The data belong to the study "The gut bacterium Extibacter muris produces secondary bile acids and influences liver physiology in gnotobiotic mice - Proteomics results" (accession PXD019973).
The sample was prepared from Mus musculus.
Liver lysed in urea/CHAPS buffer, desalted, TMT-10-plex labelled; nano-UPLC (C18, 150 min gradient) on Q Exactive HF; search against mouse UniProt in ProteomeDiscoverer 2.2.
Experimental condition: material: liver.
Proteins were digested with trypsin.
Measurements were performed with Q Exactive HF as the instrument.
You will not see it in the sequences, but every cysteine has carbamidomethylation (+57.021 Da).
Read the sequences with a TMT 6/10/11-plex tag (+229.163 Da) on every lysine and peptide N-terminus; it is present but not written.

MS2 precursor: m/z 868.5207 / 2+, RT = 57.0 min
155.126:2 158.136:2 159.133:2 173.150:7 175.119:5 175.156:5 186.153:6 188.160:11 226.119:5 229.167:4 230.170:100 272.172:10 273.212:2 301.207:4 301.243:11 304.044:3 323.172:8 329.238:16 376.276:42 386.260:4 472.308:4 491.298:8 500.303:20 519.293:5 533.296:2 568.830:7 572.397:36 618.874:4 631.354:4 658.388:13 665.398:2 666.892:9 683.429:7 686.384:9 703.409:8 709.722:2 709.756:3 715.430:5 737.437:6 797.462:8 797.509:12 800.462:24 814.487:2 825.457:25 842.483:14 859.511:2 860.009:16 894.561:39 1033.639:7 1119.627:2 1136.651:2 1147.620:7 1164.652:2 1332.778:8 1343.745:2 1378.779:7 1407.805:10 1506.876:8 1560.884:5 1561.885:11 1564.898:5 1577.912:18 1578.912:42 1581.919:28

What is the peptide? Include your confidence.
VGNWRPPQPVK
Posterior probability: 99%
Alternatives: nothing close

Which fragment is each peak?
230.170: tag ion
376.276: y1
894.561: y6
572.397: y3
825.457: b5-NH3
500.303: b3
860.009: prec-NH3(2+)
329.238: b1
842.483: b5
658.388: a4
797.509: y5
301.243: a1
1407.805: y10
686.384: b4
323.172: internal PPQ
1147.620: b8-NH3
683.429: y4-NH3
1033.639: y7-NH3
519.293: internal PPQPV
226.119: internal PQ
386.260: b2
472.308: a3
631.354: b9(2+)
618.874: y8(2+)
814.487: a5
1136.651: a8
1343.745: b10-NH3
859.511: prec-H2O(2+)
1164.652: b8

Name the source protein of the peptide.
Carbonic anhydrase 3 (Ca3, P16015), residues 241 to 251.

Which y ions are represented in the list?
y1, y3, y5, y6, y8 and y10.